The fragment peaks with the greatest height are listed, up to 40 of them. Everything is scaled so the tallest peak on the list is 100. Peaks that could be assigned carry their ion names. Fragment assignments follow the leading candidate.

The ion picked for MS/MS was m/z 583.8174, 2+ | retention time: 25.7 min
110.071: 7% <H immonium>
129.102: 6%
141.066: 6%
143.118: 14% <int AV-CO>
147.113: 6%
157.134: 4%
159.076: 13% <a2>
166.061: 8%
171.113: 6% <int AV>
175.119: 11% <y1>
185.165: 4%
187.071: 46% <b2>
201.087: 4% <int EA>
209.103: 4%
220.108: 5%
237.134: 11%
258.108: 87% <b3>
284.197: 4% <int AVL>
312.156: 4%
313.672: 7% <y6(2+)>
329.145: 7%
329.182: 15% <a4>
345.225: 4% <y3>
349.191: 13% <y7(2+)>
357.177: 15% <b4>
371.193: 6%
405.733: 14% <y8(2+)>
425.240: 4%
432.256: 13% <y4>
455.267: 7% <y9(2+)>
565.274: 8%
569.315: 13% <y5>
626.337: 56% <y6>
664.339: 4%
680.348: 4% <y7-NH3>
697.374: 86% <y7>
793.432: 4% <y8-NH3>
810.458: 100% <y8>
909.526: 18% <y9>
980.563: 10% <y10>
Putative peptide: GEAVLAGHSVAR
Reliability: 99%
PTMs: none | Formula: C49H83N17O16 | Theoretical neutral mass: 1165.6204 Da | Mass error: -0.1 ppm | Source protein: Phospholipid-transporting ATPase ABCA7 (ABCA7, Q8IZY2) | Taxon: Homo sapiens | Neutral mass: 1165.620 Da | Order taken from the database: G1-E2, V10-A11

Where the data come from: The sample material stems from Homo sapiens. Peptides were produced with trypsin as the protease. Fragment ions were generated by HCD.